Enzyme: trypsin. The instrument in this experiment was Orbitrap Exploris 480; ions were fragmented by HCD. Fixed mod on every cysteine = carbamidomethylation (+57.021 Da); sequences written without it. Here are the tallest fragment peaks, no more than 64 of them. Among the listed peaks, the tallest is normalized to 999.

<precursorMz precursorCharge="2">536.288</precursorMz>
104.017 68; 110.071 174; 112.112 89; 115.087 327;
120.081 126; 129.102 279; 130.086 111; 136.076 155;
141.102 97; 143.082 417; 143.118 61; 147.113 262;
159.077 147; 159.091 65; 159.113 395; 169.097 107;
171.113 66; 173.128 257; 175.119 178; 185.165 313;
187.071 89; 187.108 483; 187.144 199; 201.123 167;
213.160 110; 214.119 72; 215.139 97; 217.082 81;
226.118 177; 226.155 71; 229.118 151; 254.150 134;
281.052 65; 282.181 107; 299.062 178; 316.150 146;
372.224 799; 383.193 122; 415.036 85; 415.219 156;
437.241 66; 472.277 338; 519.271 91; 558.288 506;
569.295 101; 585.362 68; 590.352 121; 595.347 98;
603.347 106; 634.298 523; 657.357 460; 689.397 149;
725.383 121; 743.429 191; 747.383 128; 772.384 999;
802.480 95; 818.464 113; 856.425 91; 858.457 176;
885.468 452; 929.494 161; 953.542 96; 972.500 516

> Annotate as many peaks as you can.
147.113	y(1) +K
372.224	y(3) +PQ
558.288	y(5) +GE
657.357	y(6) +V
772.384	y(7) +D
885.468	y(8) +I
972.500	y(9) +S
187.108	b(2) +VS
415.219	b(4) +ID
129.102	y(1)-H2O
130.086	y(1)-NH3
169.097	b(2)-H2O
282.181	b(3)-H2O
159.113	a(2)
159.077	int(GE-CO)
173.128	int(SI-CO)
187.071	int(GE)
201.123	int(SI)
226.118	int(PQ)
229.118	int(ID)
316.150	int(SID)
383.193	int(VGEP)

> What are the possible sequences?
1. VSIDVGEPQK: 99%

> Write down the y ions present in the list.
y1, y3, y5, y6, y7, y8 and y9.

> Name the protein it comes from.
Peptide ABC transporter substrate-binding protein (ScoT_20480, A0A5B8DQ59, Streptomyces albidoflavus), residues 43 to 52; number of other genes with the same peptide: 3.